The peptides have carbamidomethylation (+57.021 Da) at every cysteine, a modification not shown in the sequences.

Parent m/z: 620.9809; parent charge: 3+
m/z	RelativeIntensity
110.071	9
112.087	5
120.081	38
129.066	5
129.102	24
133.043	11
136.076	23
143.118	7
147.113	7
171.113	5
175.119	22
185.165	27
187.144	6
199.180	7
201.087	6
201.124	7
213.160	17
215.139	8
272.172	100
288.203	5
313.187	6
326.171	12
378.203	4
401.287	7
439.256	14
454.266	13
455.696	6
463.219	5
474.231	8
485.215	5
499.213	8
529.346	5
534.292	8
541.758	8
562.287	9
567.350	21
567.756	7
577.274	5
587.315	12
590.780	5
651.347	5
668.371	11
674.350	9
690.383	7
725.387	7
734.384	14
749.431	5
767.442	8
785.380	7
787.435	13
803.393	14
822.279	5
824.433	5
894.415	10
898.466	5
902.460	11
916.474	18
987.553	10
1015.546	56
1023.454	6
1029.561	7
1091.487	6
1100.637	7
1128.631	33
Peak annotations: y1 175.119 | y2 272.172 | y4 474.231 | y5 587.315 | y6 734.384 | y7 894.415 | y8 1023.454 | b3 313.187 | b7 668.371 | b8 767.442 | b7-NH3 651.347 | b8-H2O 749.431 | int FLSD 463.219 | R-NH3 immonium 112.087 | F immonium 120.081 | C(cam) immonium 133.043
Call: QLAQLGGVAECFLSDPR (secure, 99%)
Elemental formula: C80H129N23O26S
Matched intensity: 34%
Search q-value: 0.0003
Observed mass: 1859.921 Da

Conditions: The sample was digested using trypsin. Mass spectrometer Orbitrap Exploris 480, fragmentation HCD.